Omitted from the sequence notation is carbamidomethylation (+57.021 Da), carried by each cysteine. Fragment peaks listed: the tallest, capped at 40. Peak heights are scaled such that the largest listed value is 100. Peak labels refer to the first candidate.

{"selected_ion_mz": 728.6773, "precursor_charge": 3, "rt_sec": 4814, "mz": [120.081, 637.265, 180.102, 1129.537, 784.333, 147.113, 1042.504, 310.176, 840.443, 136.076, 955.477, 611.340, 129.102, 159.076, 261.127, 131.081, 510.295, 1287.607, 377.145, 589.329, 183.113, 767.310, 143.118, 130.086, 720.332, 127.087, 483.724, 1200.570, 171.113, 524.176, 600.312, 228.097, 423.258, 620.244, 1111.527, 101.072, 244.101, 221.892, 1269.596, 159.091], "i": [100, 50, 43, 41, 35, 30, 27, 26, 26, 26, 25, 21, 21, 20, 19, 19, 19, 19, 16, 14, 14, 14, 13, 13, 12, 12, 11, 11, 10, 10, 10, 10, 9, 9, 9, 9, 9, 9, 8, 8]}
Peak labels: y1 +K (147.113), y2 +Y (310.176), y3 +L (423.258), y4 +S (510.295), y5 +T (611.340), y7 +TQ (840.443), y8 +D (955.477), y9 +S (1042.504), y10 +S (1129.537), y11 +A (1200.570), y12 +S (1287.607), b2 +LM(+15.99) (261.127), b5 +FND (637.265), b6 +F (784.333), y1-H2O (129.102), y1-NH3 (130.086), y10-H2O (1111.527), y12-H2O (1269.596), b5-NH3 (620.244), b6-CH4SO (720.332), b6-NH3 (767.310), int SA-CO (131.081), int SA (159.076), int FND (377.145), immonium Q (101.072), immonium F (120.081), immonium Y (136.076)
Peptide matches: {"LM(+15.99)FNDFLSASSDTQTSLYK": "very strong"}
PTMs: oxidation on M2
Theoretical neutral mass: 2183.0093 Da
Species: Homo sapiens
Order taken from the database: L1-M2, F3-D5, T13-Q14

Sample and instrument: Source organism: Homo sapiens. Recorded for this sample: material: liver tissue; method: LC-MS/MS, Q Exactive HF. Enzyme: trypsin. Peptides were fragmented with HCD.